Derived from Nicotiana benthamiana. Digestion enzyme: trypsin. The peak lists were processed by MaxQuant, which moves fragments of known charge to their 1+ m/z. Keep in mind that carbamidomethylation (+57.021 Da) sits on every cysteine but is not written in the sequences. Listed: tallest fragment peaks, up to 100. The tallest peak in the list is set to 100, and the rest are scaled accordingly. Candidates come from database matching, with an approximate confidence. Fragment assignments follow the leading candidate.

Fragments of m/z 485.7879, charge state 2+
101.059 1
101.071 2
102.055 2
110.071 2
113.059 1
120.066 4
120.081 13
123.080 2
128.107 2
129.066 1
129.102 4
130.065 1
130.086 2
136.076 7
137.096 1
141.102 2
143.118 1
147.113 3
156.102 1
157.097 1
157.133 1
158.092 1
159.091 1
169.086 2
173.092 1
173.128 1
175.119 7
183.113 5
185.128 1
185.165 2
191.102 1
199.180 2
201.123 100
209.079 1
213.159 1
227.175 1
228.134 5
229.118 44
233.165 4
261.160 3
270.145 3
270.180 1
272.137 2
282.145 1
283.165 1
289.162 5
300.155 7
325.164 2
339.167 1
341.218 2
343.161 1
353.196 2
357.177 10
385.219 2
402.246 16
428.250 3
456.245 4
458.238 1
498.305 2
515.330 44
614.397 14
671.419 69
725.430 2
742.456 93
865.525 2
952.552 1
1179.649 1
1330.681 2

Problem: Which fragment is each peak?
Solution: 101.071 internal AG-CO | 129.066 internal AG | 129.102 internal GV-CO | 157.097 internal GV | 157.133 internal LA-CO | 158.092 y1-NH3 | 175.119 y1 | 185.128 internal LA | 185.165 internal VL-CO | 199.180 internal LL-CO | 201.123 a2 | 213.159 internal VL | 227.175 internal LL | 228.134 internal LN | 229.118 b2 | 270.180 internal GVL | 272.137 y2-NH3 | 282.145 b3-H2O | 289.162 y2 | 300.155 b3 | 339.167 b4-H2O | 341.218 internal LLN | 357.177 b4 | 385.219 y3-NH3 | 402.246 y3 | 428.250 a5 | 456.245 b5 | 498.305 y4-NH3 | 515.330 y4 | 614.397 y5 | 671.419 y6 | 725.430 y7-NH3 | 742.456 y7

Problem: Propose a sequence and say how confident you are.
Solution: DLAGVLLNR
Reliability: 99%